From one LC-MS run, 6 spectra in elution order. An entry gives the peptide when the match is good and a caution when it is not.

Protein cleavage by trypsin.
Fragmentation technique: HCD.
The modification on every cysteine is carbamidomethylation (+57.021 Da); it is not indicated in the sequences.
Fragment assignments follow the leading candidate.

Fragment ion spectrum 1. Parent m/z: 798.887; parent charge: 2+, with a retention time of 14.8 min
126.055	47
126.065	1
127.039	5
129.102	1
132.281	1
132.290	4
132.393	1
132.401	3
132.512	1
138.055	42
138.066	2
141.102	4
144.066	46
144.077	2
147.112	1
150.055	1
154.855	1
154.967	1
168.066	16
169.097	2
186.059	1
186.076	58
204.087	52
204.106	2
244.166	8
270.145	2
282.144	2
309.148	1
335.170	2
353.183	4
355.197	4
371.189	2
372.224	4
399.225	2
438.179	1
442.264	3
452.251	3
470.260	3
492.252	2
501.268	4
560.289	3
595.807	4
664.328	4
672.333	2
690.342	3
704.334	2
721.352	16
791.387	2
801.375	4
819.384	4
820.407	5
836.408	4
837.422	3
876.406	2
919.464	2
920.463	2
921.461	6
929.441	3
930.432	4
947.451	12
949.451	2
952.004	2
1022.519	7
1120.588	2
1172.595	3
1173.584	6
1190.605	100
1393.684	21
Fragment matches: {"1190.605": "Y0", "186.076": "oxonium HexNAc-H2O", "204.087": "oxonium HexNAc", "144.066": "oxonium HexNAc fragment", "138.055": "oxonium HexNAc fragment", "1393.684": "Y1", "721.352": "y6", "168.066": "oxonium HexNAc-2H2O", "947.451": "b9", "244.166": "y2", "1022.519": "y9", "921.461": "y8", "820.407": "y7", "819.384": "b8", "595.807": "Y0++", "141.102": "a2", "355.197": "y3-NH3", "501.268": "y4", "372.224": "y3", "801.375": "b8-H2O", "353.183": "b4-H2O", "664.328": "y5", "930.432": "b9-NH3", "690.342": "b7", "452.251": "b5-H2O", "929.441": "b9-H2O", "560.289": "y10++", "442.264": "a5", "470.260": "b5", "169.097": "b2", "371.189": "b4", "399.225": "internal PTTV", "672.333": "b7-H2O", "704.334": "y6-NH3", "270.145": "b3", "147.112": "y1", "129.102": "y1-H2O"}
Top hit: APTTVGYEQPK plus O-linked sugar of composition HexNAc2 (+406.159 Da), site not determined
Match confidence: 90%
Measured neutral mass: 1595.759 Da

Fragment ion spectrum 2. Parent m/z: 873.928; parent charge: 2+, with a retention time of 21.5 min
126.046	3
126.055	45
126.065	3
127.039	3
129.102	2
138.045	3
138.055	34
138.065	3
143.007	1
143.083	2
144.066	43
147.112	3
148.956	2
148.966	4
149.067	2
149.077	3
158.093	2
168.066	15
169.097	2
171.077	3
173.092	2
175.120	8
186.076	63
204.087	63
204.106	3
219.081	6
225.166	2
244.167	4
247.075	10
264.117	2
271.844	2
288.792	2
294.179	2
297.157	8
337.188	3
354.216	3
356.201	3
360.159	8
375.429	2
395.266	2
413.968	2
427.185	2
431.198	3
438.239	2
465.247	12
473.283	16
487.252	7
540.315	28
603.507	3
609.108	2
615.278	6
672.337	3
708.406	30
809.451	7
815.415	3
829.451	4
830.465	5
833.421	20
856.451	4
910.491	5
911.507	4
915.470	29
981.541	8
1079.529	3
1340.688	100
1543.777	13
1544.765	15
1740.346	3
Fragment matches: {"1340.688": "Y0", "204.087": "oxonium HexNAc", "186.076": "oxonium HexNAc-H2O", "144.066": "oxonium HexNAc fragment", "138.055": "oxonium HexNAc fragment", "708.406": "y7", "540.315": "y5", "168.066": "oxonium HexNAc-2H2O", "1543.777": "Y1", "465.247": "internal PAPAQ", "247.075": "b2", "297.157": "internal PAQ", "360.159": "b3", "981.541": "y10", "809.451": "y8", "615.278": "b6-H2O", "219.081": "a2", "910.491": "y9", "244.167": "y2", "431.198": "b4", "147.112": "y1", "354.216": "y3-H2O", "337.188": "internal PAPA", "1079.529": "b11-H2O", "173.092": "internal AT", "129.102": "y1-H2O", "169.097": "internal PA"}
Top hit: DMIATTPAPAQPK with O-linked sugar of composition HexNAc2 (+406.159 Da) (unlocalised)
Match confidence: 90%
Measured neutral mass: 1745.841 Da

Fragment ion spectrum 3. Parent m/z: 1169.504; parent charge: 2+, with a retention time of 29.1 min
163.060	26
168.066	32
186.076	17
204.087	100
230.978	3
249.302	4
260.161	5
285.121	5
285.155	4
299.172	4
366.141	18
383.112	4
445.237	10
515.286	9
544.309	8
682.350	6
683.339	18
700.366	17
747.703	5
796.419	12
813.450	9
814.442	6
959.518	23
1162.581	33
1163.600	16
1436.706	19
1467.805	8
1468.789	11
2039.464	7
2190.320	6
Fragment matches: none
Top hit: not identified
Measured neutral mass: 2336.993 Da

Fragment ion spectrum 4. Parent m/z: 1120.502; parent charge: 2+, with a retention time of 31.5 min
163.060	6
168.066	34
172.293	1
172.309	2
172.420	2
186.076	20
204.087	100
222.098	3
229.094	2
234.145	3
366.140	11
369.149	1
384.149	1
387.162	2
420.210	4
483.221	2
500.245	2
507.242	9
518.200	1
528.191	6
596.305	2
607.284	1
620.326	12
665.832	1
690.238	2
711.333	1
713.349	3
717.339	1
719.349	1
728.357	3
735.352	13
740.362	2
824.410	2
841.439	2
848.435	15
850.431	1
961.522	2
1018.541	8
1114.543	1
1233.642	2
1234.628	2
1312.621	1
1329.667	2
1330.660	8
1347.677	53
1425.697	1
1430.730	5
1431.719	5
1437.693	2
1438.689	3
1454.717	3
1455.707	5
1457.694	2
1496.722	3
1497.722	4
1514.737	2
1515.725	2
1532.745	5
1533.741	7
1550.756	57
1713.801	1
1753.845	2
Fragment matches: {"204.087": "oxonium HexNAc", "1550.756": "Y1", "1347.677": "Y0", "168.066": "oxonium HexNAc-2H2O", "186.076": "oxonium HexNAc-H2O", "848.435": "y8", "735.352": "y7", "620.326": "y6", "366.140": "oxonium HexHexNAc", "507.242": "y5", "1018.541": "y10", "528.191": "oxonium Hex2HexNAc", "420.210": "y4", "728.357": "b7", "234.145": "y2", "1233.642": "y12", "500.245": "b5", "229.094": "b2", "824.410": "b8-NH3", "961.522": "y9", "483.221": "b5-NH3", "1753.845": "Y2", "841.439": "b8", "596.305": "b6-NH3", "387.162": "b4", "1114.543": "b11", "711.333": "b7-NH3", "717.339": "y7-H2O", "369.149": "b4-H2O"}
Top hit: N(+892.32)NTGIIDLSGESK
Match confidence: 90%
Calculated mass: 2238.9850 Da; Measured neutral mass: 2238.989 Da; Order not shown by the fragments: G10-E11, S12-K13

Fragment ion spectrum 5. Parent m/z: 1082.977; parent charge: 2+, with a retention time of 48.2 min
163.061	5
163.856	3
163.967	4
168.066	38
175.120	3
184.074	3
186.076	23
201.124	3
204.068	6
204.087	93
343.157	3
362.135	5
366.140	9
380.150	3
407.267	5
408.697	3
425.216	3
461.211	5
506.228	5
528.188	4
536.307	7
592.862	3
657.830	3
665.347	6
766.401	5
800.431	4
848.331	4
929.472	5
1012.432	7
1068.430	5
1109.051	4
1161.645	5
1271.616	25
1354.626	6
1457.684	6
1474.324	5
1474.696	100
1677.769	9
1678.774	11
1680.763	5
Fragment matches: {"1474.696": "Y1", "204.087": "oxonium HexNAc", "168.066": "oxonium HexNAc-2H2O", "1271.616": "Y0", "186.076": "oxonium HexNAc-H2O", "1678.774": "Y2 isotope", "366.140": "oxonium HexHexNAc", "1677.769": "Y2", "536.307": "y4", "1012.432": "b8", "665.347": "y5", "766.401": "y6", "929.472": "y7", "506.228": "b4", "407.267": "y3", "528.188": "oxonium Hex2HexNAc", "848.331": "b7-NH3", "201.124": "a2", "343.157": "b3"}
Top hit: DLN(+892.32)YTEEFIK with an M+1 precursor
Match confidence: 90%
Calculated mass: 2162.9254 Da; Measured neutral mass: 2163.939 Da (M+1 peak); Order not shown by the fragments: D1-N3, I9-K10

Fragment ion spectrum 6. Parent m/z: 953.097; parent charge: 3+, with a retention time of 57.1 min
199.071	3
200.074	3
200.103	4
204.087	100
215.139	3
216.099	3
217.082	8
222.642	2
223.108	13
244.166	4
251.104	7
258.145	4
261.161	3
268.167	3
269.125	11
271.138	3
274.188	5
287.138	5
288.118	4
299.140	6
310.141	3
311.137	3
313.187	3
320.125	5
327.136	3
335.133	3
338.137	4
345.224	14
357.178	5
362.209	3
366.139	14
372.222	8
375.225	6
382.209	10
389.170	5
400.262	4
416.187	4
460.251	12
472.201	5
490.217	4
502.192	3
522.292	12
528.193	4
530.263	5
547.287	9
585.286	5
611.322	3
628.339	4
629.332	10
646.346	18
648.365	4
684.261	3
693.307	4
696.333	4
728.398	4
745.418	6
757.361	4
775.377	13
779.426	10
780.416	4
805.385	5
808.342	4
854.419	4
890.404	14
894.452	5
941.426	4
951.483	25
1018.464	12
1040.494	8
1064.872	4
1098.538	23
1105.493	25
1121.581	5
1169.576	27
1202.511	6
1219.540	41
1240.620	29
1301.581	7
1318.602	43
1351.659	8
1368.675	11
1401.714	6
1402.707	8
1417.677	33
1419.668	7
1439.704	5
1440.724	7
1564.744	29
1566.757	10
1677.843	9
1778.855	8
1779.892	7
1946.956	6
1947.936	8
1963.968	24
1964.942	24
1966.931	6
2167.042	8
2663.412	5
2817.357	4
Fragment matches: {"204.087": "oxonium HexNAc", "1219.540": "y10", "1417.677": "y12", "1564.744": "y13", "1105.493": "y9", "1963.968": "Y0", "646.346": "b6", "345.224": "y3", "366.139": "oxonium HexHexNAc", "890.404": "y7", "775.377": "y6", "1018.464": "y8", "460.251": "y4", "269.125": "b3-H2O", "629.332": "b6-NH3", "382.209": "b4-H2O", "1677.843": "y14", "547.287": "b5", "1778.855": "y15", "2167.042": "Y1", "745.418": "b7", "1202.511": "y10-NH3", "530.263": "b5-NH3", "274.188": "y2", "287.138": "b3", "728.398": "b7-NH3", "628.339": "b6-H2O", "757.361": "y6-H2O", "528.193": "oxonium Hex2HexNAc", "362.209": "internal TLF", "502.192": "internal EWDA", "261.161": "internal LF", "313.187": "internal VVN", "215.139": "internal TL", "216.099": "internal SQ"}
Top hit: N(+892.32)ATLFVVNSQDEWDAVR with an M+1 precursor
Match confidence: 90%
Calculated mass: 2855.2608 Da; Measured neutral mass: 2856.269 Da (M+1 peak); Order not shown by the fragments: N1-A2, E12-W13, V16-R17